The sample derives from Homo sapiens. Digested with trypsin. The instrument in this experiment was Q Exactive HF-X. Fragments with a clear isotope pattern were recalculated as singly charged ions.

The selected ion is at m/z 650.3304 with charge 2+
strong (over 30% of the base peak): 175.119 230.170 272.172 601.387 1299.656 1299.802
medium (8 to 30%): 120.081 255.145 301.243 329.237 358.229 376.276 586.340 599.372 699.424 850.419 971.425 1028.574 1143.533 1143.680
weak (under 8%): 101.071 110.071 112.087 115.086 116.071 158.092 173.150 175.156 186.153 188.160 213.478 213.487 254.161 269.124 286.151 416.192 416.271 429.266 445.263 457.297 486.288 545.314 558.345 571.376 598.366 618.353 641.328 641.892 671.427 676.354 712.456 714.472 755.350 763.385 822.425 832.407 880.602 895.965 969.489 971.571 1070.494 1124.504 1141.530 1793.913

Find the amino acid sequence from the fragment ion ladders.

Charge 2+ and m/z 650.3304 put the neutral mass of the precursor at 1298.646 Da.

y series | from C-terminus | start H2O + H+ (19.018):
y1 175.119: +156.101 = R
y ion 755.350: +580.231 = a gap, not read here
y ion 971.425: +216.075 = a gap consistent with D + T, or E + S
Final y -> MH+: 328.23 = V with the terminal +229.16

b series, read from the N-terminus, starting from a proton (1.007):
b1 329.237: +328.230 = V with the terminal +229.16
b2 416.271: +87.034 = S
b3 545.314: +129.043 = E
b4 676.354: +131.040 = M
b5 763.385: +87.031 = S
b6 850.419: +87.034 = S
MH+ less water exceeds the last b ion by 431.22, corresponding to a gap, not read here

Given the precursor mass, the b ion at 850.419 and the y ion at 175.119 break bonds that are 275.12 apart: a gap consistent with F + Q

The steps fix (+229.16)-VSEMSS[275.12 Da]R, where a mass stands for residues that they leave open.

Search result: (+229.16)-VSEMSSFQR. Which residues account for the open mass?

275.12: FQ, 275.127 by calculation
Total: 1298.649 Da calculated, 1298.646 Da from the precursor.

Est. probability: 99%
Assignments:
imm(Q) 101.071
imm(R-17) 112.087
imm(F) 120.081
y1-17 158.092
y1 175.119
intact tag 230.170
y2-17 286.151
a1 301.243
b1 329.237
b2 416.271
b3 545.314
parent-18^2 641.328
b4 676.354
y6 755.350
b5 763.385
a6 822.425
b6-18 832.407
b6 850.419
y8 971.425
parent 1299.656